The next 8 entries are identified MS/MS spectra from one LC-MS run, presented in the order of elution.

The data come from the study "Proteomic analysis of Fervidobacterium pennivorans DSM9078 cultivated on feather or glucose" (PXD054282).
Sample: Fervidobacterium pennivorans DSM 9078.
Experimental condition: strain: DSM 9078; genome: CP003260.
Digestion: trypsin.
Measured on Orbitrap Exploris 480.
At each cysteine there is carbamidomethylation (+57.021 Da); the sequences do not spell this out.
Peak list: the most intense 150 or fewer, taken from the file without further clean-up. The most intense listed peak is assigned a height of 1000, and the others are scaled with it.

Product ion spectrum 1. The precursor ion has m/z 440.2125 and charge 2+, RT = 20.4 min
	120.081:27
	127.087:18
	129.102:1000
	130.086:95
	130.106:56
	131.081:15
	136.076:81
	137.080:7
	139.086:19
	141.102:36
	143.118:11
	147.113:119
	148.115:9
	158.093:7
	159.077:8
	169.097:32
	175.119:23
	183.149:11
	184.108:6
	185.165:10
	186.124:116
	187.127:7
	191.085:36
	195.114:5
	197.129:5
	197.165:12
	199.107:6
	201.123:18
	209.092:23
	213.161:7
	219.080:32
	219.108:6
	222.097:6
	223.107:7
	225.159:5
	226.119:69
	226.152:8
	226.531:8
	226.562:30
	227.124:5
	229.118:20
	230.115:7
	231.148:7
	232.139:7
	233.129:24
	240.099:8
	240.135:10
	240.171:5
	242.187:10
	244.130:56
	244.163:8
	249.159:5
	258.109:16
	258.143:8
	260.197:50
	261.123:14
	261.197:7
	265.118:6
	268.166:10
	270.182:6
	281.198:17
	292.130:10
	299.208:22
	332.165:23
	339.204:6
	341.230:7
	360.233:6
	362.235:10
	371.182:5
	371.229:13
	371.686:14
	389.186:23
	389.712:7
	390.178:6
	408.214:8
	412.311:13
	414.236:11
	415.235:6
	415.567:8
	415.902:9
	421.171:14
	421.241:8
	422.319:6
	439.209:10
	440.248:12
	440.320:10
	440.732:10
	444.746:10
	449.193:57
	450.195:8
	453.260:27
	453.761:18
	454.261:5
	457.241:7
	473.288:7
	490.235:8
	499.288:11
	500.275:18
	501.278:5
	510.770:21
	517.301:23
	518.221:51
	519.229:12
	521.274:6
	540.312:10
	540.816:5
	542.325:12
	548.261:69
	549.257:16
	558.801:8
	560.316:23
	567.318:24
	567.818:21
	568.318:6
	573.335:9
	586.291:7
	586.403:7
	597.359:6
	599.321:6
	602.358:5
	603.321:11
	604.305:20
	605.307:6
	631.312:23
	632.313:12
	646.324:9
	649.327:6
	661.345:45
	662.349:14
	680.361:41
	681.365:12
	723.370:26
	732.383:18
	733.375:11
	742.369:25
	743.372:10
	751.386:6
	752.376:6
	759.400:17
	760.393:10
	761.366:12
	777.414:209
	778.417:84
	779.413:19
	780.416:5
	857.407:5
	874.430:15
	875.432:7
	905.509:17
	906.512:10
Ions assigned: 175.119 [y1] | 232.139 [y2] | 449.193 [y4] | 548.261 [y5] | 661.345 [y6] | 732.383 [y7] | 219.080 [b2] | 332.165 [b3] | 158.093 [y1-17] | 268.166 [b3-64] | 191.085 [a2] | 408.214 [precursor-64^2] | 450.195 [y4 iso1] | 662.349 [y6 iso1]
Interpretation: M(ox)ALVGCGR - strong
PTMs: oxidation on M1; Molecular formula: C34H62N12O11S2; Backbone bonds with an ion: 6 of 7; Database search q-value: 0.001; Neutral mass: 878.410 Da
Probably mixed in: GKIDKPYQELK, charge 3, m/z 440.25; its peaks: 147.113 [y1] | 186.124 [b2] | 260.197 [y2] | 299.208 [b3] | 414.236 [b4] | 517.301 [y4] | 680.361 [y5] | 777.414 [y6] | 905.509 [y7]

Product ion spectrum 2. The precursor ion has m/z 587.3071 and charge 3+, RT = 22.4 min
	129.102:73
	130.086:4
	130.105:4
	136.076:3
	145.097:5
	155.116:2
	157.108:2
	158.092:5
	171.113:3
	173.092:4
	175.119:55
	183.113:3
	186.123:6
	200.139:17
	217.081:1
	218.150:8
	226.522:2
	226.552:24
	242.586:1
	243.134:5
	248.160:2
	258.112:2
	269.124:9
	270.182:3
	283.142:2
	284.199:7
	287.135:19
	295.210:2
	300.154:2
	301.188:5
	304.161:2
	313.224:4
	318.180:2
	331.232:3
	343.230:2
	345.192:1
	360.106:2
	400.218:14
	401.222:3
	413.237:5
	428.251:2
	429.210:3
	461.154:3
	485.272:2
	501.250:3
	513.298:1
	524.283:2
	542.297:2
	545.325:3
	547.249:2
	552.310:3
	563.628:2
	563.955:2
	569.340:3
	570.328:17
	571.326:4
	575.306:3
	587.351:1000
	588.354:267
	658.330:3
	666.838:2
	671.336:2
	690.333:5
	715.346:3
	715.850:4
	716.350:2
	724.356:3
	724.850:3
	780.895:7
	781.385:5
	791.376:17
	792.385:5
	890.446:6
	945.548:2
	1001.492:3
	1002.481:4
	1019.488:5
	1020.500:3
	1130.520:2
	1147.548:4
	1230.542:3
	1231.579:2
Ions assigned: 218.150 [y2] | 331.232 [y3] | 575.306 [y5] | 690.333 [y6] | 791.376 [y7] | 890.446 [y8] | 1019.488 [y9] | 1147.548 [y10] | 666.838 [y12^2] | 724.356 [y13^2] | 780.895 [y14^2] | 563.628 [y15^3] | 200.139 [b2] | 313.224 [b3] | 428.251 [b4] | 485.272 [b5] | 715.346 [b13^2] | 129.102 [y1-18] | 130.086 [y1-17] | 1001.492 [y9-18] | 501.250 [y9-18^2] | 1130.520 [y10-17] | 658.330 [y12-17^2] | 183.113 [b2-17] | 295.210 [b3-18] | 300.154 [int(DIA)] | 360.106 [int(DED)] | 429.210 [int(DGKQ)] | 461.154 [int(TDED)] | 130.105 [y1-18 iso1] | 715.850 [b13^2 iso1] | 716.350 [b13^2 iso2] | 792.385 [y7 iso1] | 1020.500 [y9 iso1]
Interpretation: AKIDGKQEVTDEDIAK - very strong
PTMs: none; Molecular formula: C74H126N20O29; Backbone bonds with an ion: 13 of 15; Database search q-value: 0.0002; Neutral mass: 1758.899 Da

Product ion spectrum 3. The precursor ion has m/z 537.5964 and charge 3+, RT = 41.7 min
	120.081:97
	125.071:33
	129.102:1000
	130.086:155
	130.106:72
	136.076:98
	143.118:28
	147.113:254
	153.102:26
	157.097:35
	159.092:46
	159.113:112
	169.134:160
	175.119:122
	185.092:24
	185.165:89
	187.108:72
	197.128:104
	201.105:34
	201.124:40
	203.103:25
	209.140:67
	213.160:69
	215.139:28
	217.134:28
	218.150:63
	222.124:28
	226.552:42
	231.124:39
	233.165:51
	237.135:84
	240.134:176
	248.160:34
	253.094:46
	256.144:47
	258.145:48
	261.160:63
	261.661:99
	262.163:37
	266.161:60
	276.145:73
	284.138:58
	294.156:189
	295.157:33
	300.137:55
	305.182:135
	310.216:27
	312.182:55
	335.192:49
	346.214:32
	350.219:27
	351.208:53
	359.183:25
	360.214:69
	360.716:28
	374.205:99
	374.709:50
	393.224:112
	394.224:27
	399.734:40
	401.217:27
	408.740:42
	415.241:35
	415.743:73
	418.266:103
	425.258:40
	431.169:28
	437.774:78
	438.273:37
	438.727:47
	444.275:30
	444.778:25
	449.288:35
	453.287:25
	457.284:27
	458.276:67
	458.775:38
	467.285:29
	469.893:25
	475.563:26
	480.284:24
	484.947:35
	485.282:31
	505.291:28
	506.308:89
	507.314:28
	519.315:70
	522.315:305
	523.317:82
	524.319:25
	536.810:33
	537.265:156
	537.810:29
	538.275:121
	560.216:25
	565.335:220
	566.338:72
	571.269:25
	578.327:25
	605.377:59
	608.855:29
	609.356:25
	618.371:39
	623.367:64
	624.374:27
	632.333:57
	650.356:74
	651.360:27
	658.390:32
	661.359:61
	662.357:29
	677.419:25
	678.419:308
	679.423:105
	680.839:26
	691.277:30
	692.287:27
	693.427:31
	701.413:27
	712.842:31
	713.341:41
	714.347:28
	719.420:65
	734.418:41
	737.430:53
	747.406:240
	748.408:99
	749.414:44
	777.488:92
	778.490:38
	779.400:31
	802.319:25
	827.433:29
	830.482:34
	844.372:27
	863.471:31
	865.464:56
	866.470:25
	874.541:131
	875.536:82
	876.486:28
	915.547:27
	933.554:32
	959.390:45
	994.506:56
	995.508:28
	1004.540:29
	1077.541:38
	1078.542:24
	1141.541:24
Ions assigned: 175.119 [y1] | 312.182 [y2] | 425.258 [y3] | 522.315 [y4] | 261.661 [y4^2] | 623.367 [y5] | 865.464 [y8] | 994.506 [y9] | 1141.541 [y10] | 571.269 [y10^2] | 712.842 [y12^2] | 475.563 [y12^3] | 187.108 [b2] | 505.291 [y4-17] | 1077.541 [y10-64] | 680.839 [y12-64^2] | 159.113 [a2] | 159.092 [immonium W] | 262.163 [y4^2 iso1] | 523.317 [y4 iso1] | 524.319 [y4 iso2] | 624.374 [y5 iso1] | 713.341 [y12^2 iso1] | 866.470 [y8 iso1] | 995.508 [y9 iso1] | 1078.542 [y10-64 iso1]
Interpretation: VSPWM(ox)EGGQTPLHR - strong
PTMs: oxidation on M5; Molecular formula: C70H107N21O21S; Backbone bonds with an ion: 9 of 13; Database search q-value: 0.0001; Neutral mass: 1609.767 Da

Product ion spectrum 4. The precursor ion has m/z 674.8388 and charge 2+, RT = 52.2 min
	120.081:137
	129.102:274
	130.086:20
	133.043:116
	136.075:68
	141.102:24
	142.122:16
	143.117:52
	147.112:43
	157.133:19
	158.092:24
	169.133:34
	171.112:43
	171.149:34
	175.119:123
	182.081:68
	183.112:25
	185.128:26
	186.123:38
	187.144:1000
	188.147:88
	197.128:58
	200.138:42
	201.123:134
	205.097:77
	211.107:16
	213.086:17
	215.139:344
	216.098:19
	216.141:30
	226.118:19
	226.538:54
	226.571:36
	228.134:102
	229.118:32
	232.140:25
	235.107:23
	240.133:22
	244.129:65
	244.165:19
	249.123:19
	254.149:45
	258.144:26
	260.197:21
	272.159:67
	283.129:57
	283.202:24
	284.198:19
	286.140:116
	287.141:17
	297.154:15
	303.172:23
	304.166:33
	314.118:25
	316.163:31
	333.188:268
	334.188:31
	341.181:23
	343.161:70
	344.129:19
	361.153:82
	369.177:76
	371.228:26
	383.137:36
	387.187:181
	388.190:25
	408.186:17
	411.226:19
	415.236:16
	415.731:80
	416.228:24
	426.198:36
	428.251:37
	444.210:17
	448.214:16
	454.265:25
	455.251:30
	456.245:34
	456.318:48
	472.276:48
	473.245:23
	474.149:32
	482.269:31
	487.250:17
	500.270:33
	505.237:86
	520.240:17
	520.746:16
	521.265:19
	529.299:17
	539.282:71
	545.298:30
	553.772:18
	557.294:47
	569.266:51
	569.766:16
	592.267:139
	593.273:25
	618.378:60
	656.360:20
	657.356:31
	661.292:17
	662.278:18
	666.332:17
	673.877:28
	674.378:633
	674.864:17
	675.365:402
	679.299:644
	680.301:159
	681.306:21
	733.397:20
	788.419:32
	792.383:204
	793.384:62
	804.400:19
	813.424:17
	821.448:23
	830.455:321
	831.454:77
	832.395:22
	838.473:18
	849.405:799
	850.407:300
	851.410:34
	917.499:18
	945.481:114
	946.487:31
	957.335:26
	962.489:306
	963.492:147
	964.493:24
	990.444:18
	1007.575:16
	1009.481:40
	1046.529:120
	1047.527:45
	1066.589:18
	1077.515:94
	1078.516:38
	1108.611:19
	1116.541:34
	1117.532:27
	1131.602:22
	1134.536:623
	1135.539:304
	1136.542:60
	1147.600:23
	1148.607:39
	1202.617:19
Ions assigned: 175.119 [y1] | 232.140 [y2] | 333.188 [y3] | 448.214 [y4] | 505.237 [y5] | 592.267 [y6] | 679.299 [y7] | 792.383 [y8] | 849.405 [y9] | 962.489 [y10] | 1077.515 [y11] | 1134.536 [y12] | 215.139 [b2] | 272.159 [b3] | 387.187 [b4] | 500.270 [b5] | 557.294 [b6] | 158.092 [y1-17] | 316.163 [y3-17] | 661.292 [y7-18] | 662.278 [y7-17] | 197.128 [b2-18] | 254.149 [b3-18] | 369.177 [b4-18] | 539.282 [b6-18] | 187.144 [a2] | 244.165 [a3] | 472.276 [a5] | 529.299 [a6] | 143.117 [int(LG-28)] | 171.112 [int(LG)] | 183.112 [int(IS-18)] | 201.123 [int(IS)] | 229.118 [int(DL)] | 240.133 [int(GIS-18)] | 258.144 [int(GIS)] | 284.198 [int(LGI)] | 286.140 [int(LGD)] | 343.161 [int(GDLG)] | 371.228 [int(LGIS)] | 188.147 [a2 iso1] | 216.141 [b2 iso1] | 287.141 [int(LGD) iso1] | 334.188 [y3 iso1] | 388.190 [b4 iso1] | 593.273 [y6 iso1] | 680.301 [y7 iso1] | 681.306 [y7 iso2] | 793.384 [y8 iso1] | 850.407 [y9 iso1] | 851.410 [y9 iso2] | 963.492 [y10 iso1] | 964.493 [y10 iso2] | 1078.516 [y11 iso1] | 1135.539 [y12 iso1] | 1136.542 [y12 iso2]
Interpretation: TLGDLGISSGDTGR - very strong
PTMs: none; Molecular formula: C54H93N17O23; Backbone bonds with an ion: 12 of 13; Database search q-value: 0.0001; Neutral mass: 1347.663 Da

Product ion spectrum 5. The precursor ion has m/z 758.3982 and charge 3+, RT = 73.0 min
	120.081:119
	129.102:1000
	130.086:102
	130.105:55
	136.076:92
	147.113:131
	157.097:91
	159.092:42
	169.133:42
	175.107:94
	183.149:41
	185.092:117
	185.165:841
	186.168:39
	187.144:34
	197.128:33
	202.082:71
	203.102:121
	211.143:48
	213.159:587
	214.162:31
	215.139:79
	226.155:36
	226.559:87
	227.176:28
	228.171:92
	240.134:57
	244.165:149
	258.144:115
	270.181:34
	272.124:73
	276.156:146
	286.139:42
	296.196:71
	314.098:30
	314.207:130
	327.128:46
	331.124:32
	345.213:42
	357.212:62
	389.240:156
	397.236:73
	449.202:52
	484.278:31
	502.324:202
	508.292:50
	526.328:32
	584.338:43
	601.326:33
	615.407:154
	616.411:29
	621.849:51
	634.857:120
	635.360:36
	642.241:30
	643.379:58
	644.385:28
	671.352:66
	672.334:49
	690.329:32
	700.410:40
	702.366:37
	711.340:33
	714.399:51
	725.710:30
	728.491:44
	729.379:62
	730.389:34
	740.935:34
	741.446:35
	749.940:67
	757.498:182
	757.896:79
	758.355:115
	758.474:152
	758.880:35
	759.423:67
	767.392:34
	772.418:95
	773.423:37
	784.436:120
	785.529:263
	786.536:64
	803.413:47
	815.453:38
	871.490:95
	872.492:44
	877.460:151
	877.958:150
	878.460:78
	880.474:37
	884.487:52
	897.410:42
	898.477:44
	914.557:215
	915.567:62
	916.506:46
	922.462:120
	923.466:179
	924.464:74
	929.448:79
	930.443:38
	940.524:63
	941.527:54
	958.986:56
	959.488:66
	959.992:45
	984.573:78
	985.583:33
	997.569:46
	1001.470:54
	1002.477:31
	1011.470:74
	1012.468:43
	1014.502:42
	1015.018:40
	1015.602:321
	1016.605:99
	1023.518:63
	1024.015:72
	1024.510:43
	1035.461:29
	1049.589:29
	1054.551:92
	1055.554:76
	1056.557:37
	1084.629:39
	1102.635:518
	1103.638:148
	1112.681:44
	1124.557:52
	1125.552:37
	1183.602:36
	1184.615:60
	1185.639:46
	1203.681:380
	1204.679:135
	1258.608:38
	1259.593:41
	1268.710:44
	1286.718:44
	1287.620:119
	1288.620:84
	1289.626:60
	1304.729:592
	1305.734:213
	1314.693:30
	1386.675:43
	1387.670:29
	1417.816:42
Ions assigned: 147.113 [y1] | 244.165 [y2] | 345.213 [y3] | 643.379 [y6] | 772.418 [y7] | 871.490 [y8] | 984.573 [y9] | 714.399 [y12^2] | 877.460 [y15^2] | 958.986 [y16^2] | 1023.518 [y17^2] | 228.171 [b2] | 357.212 [b3] | 129.102 [y1-18] | 130.086 [y1-17] | 226.155 [y2-18] | 484.278 [y9-17^2] | 1014.502 [y17-18^2] | 211.143 [b2-17] | 136.076 [immonium Y] | 159.092 [immonium W] | 130.105 [y1-18 iso1] | 644.385 [y6 iso1] | 773.423 [y7 iso1] | 872.492 [y8 iso1] | 877.958 [y15^2 iso1] | 878.460 [y15^2 iso2] | 959.488 [y16^2 iso1] | 959.992 [y16^2 iso2] | 985.583 [y9 iso1] | 1024.015 [y17^2 iso1] | 1024.510 [y17^2 iso2]
Interpretation: VKEYPNDWEKLVEGIQTPK - strong
PTMs: none; Molecular formula: C104H161N25O32; Backbone bonds with an ion: 11 of 18; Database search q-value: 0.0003; Neutral mass: 2272.173 Da
Probably mixed in: VLTTSTEGIILIEK, charge 2, m/z 758.94; its peaks: 213.159 [b2] | 276.156 [y2] | 314.207 [b3] | 389.240 [y3] | 502.324 [y4] | 615.407 [y5] | 728.491 [y6] | 914.557 [y8] | 1015.602 [y9] | 1102.635 [y10] | 1203.681 [y11] | 1304.729 [y12] | 1417.816 [y13]

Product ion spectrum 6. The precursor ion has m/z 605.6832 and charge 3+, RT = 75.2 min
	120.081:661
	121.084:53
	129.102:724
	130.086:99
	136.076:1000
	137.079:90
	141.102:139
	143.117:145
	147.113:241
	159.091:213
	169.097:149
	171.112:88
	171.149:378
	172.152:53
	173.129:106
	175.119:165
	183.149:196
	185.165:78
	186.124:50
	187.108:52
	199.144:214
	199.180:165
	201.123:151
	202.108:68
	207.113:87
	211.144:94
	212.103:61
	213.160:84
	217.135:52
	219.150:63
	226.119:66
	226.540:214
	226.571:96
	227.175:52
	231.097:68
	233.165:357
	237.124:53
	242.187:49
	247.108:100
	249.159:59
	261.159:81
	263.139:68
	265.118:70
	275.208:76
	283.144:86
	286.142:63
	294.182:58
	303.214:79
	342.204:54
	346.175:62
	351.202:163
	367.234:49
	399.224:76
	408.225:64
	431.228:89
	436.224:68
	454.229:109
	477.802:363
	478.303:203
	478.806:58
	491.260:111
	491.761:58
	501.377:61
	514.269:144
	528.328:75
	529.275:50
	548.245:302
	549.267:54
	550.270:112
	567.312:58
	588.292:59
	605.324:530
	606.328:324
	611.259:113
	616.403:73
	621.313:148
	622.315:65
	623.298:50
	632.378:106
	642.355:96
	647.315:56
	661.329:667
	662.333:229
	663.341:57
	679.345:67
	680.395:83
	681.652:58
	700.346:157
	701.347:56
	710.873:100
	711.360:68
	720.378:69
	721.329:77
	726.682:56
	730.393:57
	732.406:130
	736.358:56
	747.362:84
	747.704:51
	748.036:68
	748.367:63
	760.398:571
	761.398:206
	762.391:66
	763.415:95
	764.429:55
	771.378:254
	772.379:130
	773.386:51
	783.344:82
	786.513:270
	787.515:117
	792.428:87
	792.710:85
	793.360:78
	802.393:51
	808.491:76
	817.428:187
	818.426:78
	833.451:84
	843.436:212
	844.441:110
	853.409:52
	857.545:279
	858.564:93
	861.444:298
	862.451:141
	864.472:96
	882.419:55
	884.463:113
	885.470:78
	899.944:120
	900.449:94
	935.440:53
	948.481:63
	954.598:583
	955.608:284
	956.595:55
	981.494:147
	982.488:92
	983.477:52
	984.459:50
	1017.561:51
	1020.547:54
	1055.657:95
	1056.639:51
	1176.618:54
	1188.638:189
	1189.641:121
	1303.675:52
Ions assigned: 147.113 [y1] | 275.208 [y2] | 501.377 [y4] | 616.403 [y5] | 786.513 [y7] | 857.545 [y8] | 954.598 [y9] | 477.802 [y9^2] | 1055.657 [y10] | 528.328 [y10^2] | 548.245 [b4] | 661.329 [b5] | 760.398 [b6] | 861.444 [b7] | 431.228 [b7^2] | 129.102 [y1-18] | 130.086 [y1-17] | 843.436 [b7-18] | 732.406 [a6] | 833.451 [a7] | 226.119 [int(PAG)] | 286.142 [int(GLD)] | 342.204 [int(LDL)] | 399.224 [int(GLDL)] | 454.229 [int(PAGLD)] | 567.312 [int(PAGLDL)] | 120.081 [immonium F] | 121.084 [immonium F iso1] | 478.303 [y9^2 iso1] | 478.806 [y9^2 iso2] | 662.333 [b5 iso1] | 663.341 [b5 iso2] | 761.398 [b6 iso1] | 787.515 [y7 iso1] | 844.441 [b7-18 iso1] | 862.451 [b7 iso1] | 955.608 [y9 iso1]
Interpretation: ERFDLVTPAGLDLLKK - very strong
PTMs: none; Molecular formula: C83H139N21O24; Backbone bonds with an ion: 10 of 15; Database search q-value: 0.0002; Neutral mass: 1814.028 Da

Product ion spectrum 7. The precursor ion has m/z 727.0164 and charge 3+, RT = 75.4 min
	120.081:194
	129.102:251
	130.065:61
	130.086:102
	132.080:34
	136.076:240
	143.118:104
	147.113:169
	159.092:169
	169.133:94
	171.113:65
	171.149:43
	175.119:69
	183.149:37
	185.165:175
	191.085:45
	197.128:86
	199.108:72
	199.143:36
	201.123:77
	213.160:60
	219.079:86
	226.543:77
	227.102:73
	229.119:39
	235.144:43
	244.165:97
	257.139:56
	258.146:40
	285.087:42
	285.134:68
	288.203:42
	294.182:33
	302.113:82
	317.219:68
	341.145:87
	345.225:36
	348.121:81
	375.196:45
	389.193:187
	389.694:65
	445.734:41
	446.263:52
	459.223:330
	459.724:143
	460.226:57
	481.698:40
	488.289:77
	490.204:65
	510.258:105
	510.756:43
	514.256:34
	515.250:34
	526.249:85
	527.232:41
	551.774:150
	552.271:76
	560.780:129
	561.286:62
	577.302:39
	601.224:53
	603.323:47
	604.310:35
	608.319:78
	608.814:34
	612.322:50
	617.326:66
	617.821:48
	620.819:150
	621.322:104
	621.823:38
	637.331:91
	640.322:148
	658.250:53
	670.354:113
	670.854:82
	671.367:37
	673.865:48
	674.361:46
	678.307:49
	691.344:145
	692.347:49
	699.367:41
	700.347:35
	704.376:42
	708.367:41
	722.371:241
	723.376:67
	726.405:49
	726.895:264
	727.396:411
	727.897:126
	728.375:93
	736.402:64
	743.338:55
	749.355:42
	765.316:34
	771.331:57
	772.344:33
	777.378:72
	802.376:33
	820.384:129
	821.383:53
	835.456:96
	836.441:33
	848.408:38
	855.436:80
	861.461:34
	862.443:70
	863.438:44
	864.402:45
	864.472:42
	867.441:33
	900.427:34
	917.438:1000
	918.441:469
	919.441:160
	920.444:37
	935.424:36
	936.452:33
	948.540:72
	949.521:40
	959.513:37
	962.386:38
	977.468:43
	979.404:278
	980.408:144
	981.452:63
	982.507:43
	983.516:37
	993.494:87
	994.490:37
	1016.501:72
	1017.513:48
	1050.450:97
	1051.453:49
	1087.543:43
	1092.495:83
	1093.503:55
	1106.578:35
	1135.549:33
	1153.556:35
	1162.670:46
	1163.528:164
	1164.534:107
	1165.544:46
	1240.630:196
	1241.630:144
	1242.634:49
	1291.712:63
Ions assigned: 147.113 [y1] | 317.219 [y3] | 446.263 [y4] | 577.302 [y5] | 691.344 [y6] | 820.384 [y7] | 917.438 [y8] | 459.223 [y8^2] | 1016.501 [y9] | 1087.543 [y10] | 302.113 [b2] | 765.316 [b6] | 864.402 [b7] | 979.404 [b8] | 490.204 [b8^2] | 1092.495 [b9] | 1163.528 [b10] | 129.102 [y1-18] | 130.086 [y1-17] | 802.376 [y7-18] | 900.427 [y8-17] | 962.386 [b8-17] | 481.698 [b8-17^2] | 341.145 [int(PEN)] | 601.224 [int(PENME)] | 658.250 [int(PENMEG)] | 136.076 [immonium Y] | 159.092 [immonium W] | 459.724 [y8^2 iso1] | 460.226 [y8^2 iso2] | 692.347 [y6 iso1] | 821.383 [y7 iso1] | 918.441 [y8 iso1] | 919.441 [y8 iso2] | 920.444 [y8 iso3] | 980.408 [b8 iso1] | 1017.513 [y9 iso1] | 1093.503 [b9 iso1] | 1164.534 [b10 iso1] | 1165.544 [b10 iso2]
Interpretation: WDYGKDVDIAVPENMEGIK - very strong
PTMs: none; Molecular formula: C97H147N23O32S; Backbone bonds with an ion: 13 of 18; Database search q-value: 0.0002; Neutral mass: 2178.027 Da
Probably mixed in: HFQNIHIETLILPVSYEK, charge 3, m/z 727.73; its peaks: 285.134 [b2] | 526.249 [y4] | 527.232 [b4] | 640.322 [b5] | 722.371 [y6] | 777.378 [b6] | 835.456 [y7] | 948.540 [y8] | 1162.670 [y10] | 1291.712 [y11]

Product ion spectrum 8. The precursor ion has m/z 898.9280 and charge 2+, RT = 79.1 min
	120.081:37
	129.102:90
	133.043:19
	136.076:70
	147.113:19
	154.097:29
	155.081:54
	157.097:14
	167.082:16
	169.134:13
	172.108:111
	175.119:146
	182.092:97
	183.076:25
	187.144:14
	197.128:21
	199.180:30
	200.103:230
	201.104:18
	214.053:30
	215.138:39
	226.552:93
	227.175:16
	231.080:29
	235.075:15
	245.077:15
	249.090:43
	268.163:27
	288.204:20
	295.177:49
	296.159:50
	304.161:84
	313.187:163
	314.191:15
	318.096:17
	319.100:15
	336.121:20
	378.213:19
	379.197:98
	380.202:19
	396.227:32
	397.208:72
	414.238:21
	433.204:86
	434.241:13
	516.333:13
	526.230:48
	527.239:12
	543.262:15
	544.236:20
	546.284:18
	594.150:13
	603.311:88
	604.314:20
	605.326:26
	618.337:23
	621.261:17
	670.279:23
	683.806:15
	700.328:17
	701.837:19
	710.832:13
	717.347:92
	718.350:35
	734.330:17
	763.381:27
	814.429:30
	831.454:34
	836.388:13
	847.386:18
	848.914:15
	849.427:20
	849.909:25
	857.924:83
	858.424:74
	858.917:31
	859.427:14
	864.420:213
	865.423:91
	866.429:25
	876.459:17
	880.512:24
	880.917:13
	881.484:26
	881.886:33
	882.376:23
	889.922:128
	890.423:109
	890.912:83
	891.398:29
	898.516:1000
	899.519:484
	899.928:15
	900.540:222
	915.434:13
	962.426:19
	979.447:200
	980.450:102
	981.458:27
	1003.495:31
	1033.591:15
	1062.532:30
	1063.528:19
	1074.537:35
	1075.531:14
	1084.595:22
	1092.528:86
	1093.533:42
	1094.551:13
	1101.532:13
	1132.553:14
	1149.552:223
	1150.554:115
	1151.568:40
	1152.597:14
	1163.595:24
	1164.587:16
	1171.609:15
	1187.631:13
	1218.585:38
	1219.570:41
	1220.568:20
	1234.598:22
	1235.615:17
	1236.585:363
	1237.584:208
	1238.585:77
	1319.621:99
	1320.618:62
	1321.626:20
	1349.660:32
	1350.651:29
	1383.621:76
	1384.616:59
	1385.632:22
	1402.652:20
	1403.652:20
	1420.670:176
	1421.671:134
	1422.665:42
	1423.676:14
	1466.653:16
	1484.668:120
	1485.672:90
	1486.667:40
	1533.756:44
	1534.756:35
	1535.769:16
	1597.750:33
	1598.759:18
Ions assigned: 175.119 [y1] | 304.161 [y2] | 433.204 [y3] | 546.284 [y4] | 603.311 [y5] | 717.347 [y6] | 864.420 [y7] | 979.447 [y8] | 1092.528 [y9] | 1149.552 [y10] | 1236.585 [y11] | 1383.621 [y12] | 1484.668 [y13] | 1597.750 [y14] | 200.103 [b2] | 313.187 [b3] | 414.238 [b4] | 700.328 [y6-17] | 847.386 [y7-17] | 962.426 [y8-17] | 1319.621 [y12-64] | 683.806 [y12-17^2] | 1420.670 [y13-64] | 1466.653 [y13-18] | 734.330 [y13-17^2] | 1533.756 [y14-64] | 182.092 [b2-18] | 183.076 [b2-17] | 295.177 [b3-18] | 296.159 [b3-17] | 396.227 [b4-18] | 397.208 [b4-17] | 543.262 [b5-18] | 172.108 [a2] | 889.922 [precursor-18^2] | 187.144 [int(IT-28)] | 197.128 [int(IT-18)] | 215.138 [int(IT)] | 231.080 [int(TM(ox)-18)] | 235.075 [int(M(ox)S)] | 249.090 [int(TM(ox))] | 336.121 [int(TM(ox)S)] | 120.081 [immonium F] | 201.104 [b2 iso1] | 314.191 [b3 iso1] | 604.314 [y5 iso1] | 718.350 [y6 iso1] | 865.423 [y7 iso1] | 866.429 [y7 iso2] | 890.423 [precursor-18^2 iso1] | 980.450 [y8 iso1] | 981.458 [y8 iso2] | 1093.533 [y9 iso1] | 1150.554 [y10 iso1] | 1237.584 [y11 iso1] | 1238.585 [y11 iso2] | 1320.618 [y12-64 iso1] | 1321.626 [y12-64 iso2] | 1384.616 [y12 iso1] | 1421.671 [y13-64 iso1] | 1422.665 [y13-64 iso2] | 1423.676 [y13-64 iso3] | 1485.672 [y13 iso1] | 1486.667 [y13 iso2] | 1534.756 [y14-64 iso1] | 1535.769 [y14-64 iso2] | 1598.759 [y14 iso1]
Interpretation: QAITM(ox)SGLDFNGIEER - very strong
PTMs: oxidation on M5; Molecular formula: C75H121N21O28S; Backbone bonds with an ion: 14 of 15; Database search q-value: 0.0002; Neutral mass: 1795.841 Da